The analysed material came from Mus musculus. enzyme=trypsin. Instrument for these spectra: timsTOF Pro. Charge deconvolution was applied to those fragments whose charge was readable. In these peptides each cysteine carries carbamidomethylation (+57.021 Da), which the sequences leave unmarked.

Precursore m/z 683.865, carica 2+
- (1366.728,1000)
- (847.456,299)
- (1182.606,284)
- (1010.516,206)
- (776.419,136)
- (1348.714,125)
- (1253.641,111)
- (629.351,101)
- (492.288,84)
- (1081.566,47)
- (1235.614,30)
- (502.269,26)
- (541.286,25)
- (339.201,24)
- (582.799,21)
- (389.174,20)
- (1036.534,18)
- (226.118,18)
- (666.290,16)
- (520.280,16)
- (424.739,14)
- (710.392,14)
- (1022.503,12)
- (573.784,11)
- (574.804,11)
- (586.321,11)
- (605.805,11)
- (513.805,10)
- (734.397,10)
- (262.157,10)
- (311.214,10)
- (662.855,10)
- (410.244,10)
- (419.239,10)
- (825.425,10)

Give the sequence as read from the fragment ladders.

Precursor: m/z 683.865; charge: 2+; neutral mass: 1365.715 Da.

We read the y series from the C-terminus, starting from water plus a proton (19.018):
y ion 492.288: +473.270 = residues not identified by this step
y ion 629.351: +137.063 = H
y ion 776.419: +147.068 = F
y ion 847.456: +71.037 = A
y ion 1010.516: +163.060 = Y
y ion 1081.566: +71.050 = A
y ion 1182.606: +101.040 = T
y ion 1253.641: +71.035 = A
From the end of the y ladder to the whole peptide (MH+): 113.08 = L/I

b series | from N-terminus | start H+ (1.007):
b ion 520.280: +519.273 = residues not identified by this step
b ion 1022.503: +502.223 = residues not identified by this step
From the end of the b ladder to the whole peptide (MH+, less water): 326.21 = residues not identified by this step

Across the two ladders, b 1022.503 to the complement of y 492.288: 147.06 = F

These steps get as far as LATAYAFHF[gap 326.21], leaving the gaps open. Mass does not tell L from I, so L stands for either.

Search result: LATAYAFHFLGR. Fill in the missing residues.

LGR accounts for the 326.21 gap (calc. 326.207).
Total: 1365.719 Da calculated, 1365.715 Da from the precursor.

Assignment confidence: 0.99
Peak labels:
- 1366.73: precursor
- 847.46: y7
- 1182.61: y10
- 1010.52: y8
- 776.42: y6
- 1253.64: y11
- 629.35: y5
- 492.29: y4
- 1081.57: y9
- 1235.61: y11-H2O
- 502.27: b5-H2O
- 541.29: y9++
- 339.20: b4-H2O
- 582.80: y10-H2O++
- 520.28: b5
- 1022.50: b9